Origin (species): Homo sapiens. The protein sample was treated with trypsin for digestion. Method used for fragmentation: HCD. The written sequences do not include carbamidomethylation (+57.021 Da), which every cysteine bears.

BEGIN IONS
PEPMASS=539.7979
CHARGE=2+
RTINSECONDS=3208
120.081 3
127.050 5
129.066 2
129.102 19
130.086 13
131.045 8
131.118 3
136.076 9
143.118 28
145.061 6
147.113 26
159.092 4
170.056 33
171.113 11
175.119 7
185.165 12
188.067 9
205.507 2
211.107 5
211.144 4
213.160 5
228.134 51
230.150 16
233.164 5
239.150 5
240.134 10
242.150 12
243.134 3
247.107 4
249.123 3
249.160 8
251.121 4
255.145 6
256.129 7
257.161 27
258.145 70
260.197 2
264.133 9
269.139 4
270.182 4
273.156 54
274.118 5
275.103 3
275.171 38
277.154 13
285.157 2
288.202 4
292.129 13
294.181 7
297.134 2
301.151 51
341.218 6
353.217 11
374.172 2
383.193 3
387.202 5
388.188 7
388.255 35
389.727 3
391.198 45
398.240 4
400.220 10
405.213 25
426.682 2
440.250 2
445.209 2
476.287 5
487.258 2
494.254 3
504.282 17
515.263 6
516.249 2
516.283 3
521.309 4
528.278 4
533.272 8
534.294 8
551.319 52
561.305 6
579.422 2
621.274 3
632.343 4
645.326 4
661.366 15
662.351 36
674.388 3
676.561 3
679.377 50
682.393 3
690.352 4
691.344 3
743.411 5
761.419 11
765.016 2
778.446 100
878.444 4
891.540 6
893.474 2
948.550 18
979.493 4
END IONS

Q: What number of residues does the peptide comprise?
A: 9 amino acid residues.

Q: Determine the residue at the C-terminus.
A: K, that is, lysine.

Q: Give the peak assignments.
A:
m/z 147.113: y1
m/z 275.171: y2
m/z 388.255: y3
m/z 551.319: y4
m/z 679.377: y5
m/z 778.446: y6
m/z 389.727: y6^2
m/z 948.550: y8
m/z 131.045: b1
m/z 188.067: b2
m/z 301.151: b3
m/z 400.220: b4
m/z 528.278: b5
m/z 691.344: b6
m/z 129.102: y1-H2O
m/z 130.086: y1-NH3
m/z 257.161: y2-H2O
m/z 258.145: y2-NH3
m/z 534.294: y4-NH3
m/z 662.351: y5-NH3
m/z 761.419: y6-NH3
m/z 170.056: b2-H2O
m/z 273.156: a3
m/z 143.118: int(GI-CO)
m/z 171.113: int(GI)
m/z 185.165: int(IV-CO)
m/z 213.160: int(IV)
m/z 228.134: int(VQ)
m/z 242.150: int(LQ)
m/z 249.160: int(YL-CO)
m/z 264.133: int(QY-CO)
m/z 270.182: int(GIV)
m/z 277.154: int(YL)
m/z 292.129: int(QY)
m/z 341.218: int(IVQ)
m/z 391.198: int(VQY)
m/z 398.240: int(GIVQ)
m/z 405.213: int(QYL)
m/z 504.282: int(IVQY)
m/z 533.272: int(QYLQ)
m/z 136.076: imm(Y)

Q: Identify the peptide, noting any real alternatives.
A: (carb)-SGIVQYLQK (0.99)

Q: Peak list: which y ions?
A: y1, y2, y3, y4, y5, y6 and y8.

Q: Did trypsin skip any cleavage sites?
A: None were missed.

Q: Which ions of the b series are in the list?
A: b1, b2, b3, b4, b5 and b6.